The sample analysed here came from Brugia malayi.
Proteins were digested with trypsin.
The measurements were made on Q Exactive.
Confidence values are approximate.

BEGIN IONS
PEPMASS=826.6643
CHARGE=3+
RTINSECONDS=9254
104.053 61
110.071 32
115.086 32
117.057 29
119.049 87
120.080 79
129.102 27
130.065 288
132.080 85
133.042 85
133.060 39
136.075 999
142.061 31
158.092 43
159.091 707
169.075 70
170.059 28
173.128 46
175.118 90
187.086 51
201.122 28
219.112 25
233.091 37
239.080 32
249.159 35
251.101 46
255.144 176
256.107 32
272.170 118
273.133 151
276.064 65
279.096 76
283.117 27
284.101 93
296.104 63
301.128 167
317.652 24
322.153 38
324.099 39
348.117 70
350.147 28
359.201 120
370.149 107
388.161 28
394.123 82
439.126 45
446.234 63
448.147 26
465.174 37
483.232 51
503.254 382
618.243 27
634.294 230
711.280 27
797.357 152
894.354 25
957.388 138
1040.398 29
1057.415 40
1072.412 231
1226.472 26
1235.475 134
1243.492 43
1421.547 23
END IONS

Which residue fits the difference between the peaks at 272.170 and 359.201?
The distance between the peaks is 87.031, which fits the residue mass of serine (S), 87.032.

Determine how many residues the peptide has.
The peptide has 19 residues.

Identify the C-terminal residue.
Arginine (R)

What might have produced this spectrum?
1) NWSLYDDYWYDC(cam)YMGSSPR: confident, 98%

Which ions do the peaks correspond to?
136.075 (Imm-Y) | 159.091 (Imm-W) | 503.254 (y5) | 1072.412 (y9) | 634.294 (y6) | 255.144 (y2-NH3) | 301.128 (b2) | 797.357 (y7) | 273.133 (a2) | 957.388 (y8) | 1235.475 (y10) | 359.201 (y3) | 272.170 (y2) | 370.149 (b3-H2O) | 284.101 (b2-NH3) | 175.118 (y1) | 133.042 (Imm-C(cam)) | 394.123 (internal-YDD) | 279.096 (internal-YD) | 276.064 (internal-DC(cam)) | 296.104 (internal-C(cam)Y-CO) | 446.234 (y4) | 104.053 (Imm-M) | 483.232 (b4-H2O) | 251.101 (internal-YD-CO) | 173.128 (internal-SL-CO) | 439.126 (internal-YDC(cam)) | 1243.492 (b9) | 158.092 (y1-NH3) | 1057.415 (b8) | 324.099 (internal-C(cam)Y) | 322.153 (internal-YW-CO) | 465.174 (internal-DYW) | 1040.398 (b8-NH3) | 350.147 (internal-YW) | 201.122 (internal-SL) | 388.161 (b3) | 618.243 (y10^2) | 711.280 (y11^2) | 283.117 (b2-H2O) | 1226.472 (b9-NH3) | 894.354 (b7) | 317.652 (y6^2) | 1421.547 (y11)

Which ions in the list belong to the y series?
y1, y2, y3, y4, y5, y6, y7, y8, y9, y10 and y11.

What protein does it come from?
Bm220 (Bm220, A0A0K0J4W9), residues 37 to 55.